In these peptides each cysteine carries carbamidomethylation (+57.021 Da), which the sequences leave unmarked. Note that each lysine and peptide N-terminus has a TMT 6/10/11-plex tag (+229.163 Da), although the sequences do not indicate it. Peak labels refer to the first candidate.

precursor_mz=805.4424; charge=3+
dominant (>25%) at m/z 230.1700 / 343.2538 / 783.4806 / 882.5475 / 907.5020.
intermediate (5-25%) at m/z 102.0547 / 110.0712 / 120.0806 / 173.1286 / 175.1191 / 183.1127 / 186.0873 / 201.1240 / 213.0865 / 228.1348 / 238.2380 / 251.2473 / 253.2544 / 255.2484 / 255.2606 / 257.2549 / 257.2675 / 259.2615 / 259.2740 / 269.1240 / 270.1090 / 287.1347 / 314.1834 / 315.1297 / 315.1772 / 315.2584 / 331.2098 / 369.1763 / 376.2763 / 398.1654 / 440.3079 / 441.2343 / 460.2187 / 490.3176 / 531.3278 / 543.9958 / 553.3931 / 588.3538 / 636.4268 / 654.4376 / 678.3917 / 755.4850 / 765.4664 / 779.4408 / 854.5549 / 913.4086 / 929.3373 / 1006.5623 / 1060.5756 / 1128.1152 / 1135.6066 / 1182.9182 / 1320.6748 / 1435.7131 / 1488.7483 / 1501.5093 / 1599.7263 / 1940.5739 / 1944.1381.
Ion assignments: 175.1191 -> y1 +R | 331.2098 -> y3 +GV | 531.3278 -> y5 +TV | 678.3917 -> y6 +F | 779.4408 -> y7 +T | 907.5020 -> y8 +Q | 1006.5623 -> y9 +V | 1135.6066 -> y10 +E | 1320.6748 -> y12 +GQ | 1435.7131 -> y13 +D | 343.2538 -> b1 +I | 440.3079 -> b2 +P | 553.3931 -> b3 +L | 654.4376 -> b4 +T | 783.4806 -> b5 +E | 882.5475 -> b6 +V | 314.1834 -> y3-NH3 | 636.4268 -> b4-H2O | 765.4664 -> b5-H2O | 315.2584 -> a1 | 755.4850 -> a5 | 854.5549 -> a6 | 173.1286 -> internal TV-CO | 183.1127 -> internal TV-H2O | 186.0873 -> internal GQ | 201.1240 -> internal TV | 213.0865 -> internal PD | 228.1348 -> internal VQ | 270.1090 -> internal PDG | 315.1297 -> internal GQE | 369.1763 -> internal VPDG | 398.1654 -> internal PDGQ | 441.2343 -> internal PLTE | 102.0547 -> Imm-E | 120.0806 -> Imm-F | 230.1700 -> cleaved tag
Top candidate: IPLTEVPDGQEVQTFTVGVR
Confidence: 0.99
Next best: none close
Calculated mass: 2413.3056 Da; Precursor error: -0.1 ppm; Matched intensity: 71%; Cleavages seen: 16 of 19; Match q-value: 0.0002; Source protein: Protocadherin Fat 4 (MGAL_10B040811, A0A8B6CNR6); Protein positions: 2445-2464; Neutral mass: 2413.305 Da; Residues whose order the peaks leave open: G9-Q10, T16-V17, G18-V19

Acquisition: Species: Mytilus galloprovincialis. Enzymatic digestion was performed using trypsin. These spectra were measured on LTQ Orbitrap Elite.